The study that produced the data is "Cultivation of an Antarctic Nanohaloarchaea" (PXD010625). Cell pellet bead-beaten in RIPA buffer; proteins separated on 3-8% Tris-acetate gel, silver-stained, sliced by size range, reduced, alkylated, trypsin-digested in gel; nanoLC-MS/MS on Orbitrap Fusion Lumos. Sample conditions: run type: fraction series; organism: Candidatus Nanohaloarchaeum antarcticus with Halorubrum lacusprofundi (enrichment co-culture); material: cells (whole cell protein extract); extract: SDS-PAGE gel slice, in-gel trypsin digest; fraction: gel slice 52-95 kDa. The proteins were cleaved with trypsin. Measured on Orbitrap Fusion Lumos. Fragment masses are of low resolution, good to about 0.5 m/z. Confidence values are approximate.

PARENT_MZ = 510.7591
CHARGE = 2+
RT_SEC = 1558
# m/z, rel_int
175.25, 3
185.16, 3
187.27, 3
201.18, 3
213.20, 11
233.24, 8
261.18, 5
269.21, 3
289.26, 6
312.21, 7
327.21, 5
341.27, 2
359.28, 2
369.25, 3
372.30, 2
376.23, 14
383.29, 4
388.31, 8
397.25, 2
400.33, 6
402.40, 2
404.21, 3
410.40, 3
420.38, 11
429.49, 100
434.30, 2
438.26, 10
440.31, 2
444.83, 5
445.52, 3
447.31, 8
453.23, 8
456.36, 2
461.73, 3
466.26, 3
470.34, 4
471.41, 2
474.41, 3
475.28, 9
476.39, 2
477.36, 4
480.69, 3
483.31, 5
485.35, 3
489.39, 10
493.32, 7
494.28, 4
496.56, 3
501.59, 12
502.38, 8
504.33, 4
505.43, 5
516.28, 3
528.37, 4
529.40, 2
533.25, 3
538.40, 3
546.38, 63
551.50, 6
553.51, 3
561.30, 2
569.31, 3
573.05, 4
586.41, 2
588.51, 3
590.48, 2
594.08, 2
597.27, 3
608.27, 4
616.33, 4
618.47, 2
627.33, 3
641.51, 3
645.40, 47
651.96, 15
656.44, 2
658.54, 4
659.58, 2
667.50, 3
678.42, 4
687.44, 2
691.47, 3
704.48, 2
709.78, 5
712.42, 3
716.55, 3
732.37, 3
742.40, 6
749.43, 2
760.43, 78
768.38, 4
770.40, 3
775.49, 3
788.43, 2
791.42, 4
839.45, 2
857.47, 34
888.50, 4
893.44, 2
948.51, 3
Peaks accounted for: 175.25 [y1 +R] | 289.26 [y3 +GG] | 388.31 [y4 +V] | 489.39 [y5 +T] | 546.38 [y6 +G] | 645.40 [y7 +V] | 760.43 [y8 +D] | 857.47 [y9 +P] | 429.49 [y9(2+)] | 261.18 [b2 +YP] | 376.23 [b3 +D] | 475.28 [b4 +V] | 732.37 [b7 +GTV] | 528.37 [y6-H2O] | 420.38 [y9-H2O(2+)] | 233.24 [a2] | 447.31 [a4] | 501.59 [p-H2O(2+)] | 476.39 [b4 13C]
Best hit: YPDVGTVGGR (prob. 99%)
PTMs: none | Molecular formula: C44H69N13O15 | Theoretical neutral mass: 1019.5036 Da | Error: +0.0 ppm | Explained intensity: 59% | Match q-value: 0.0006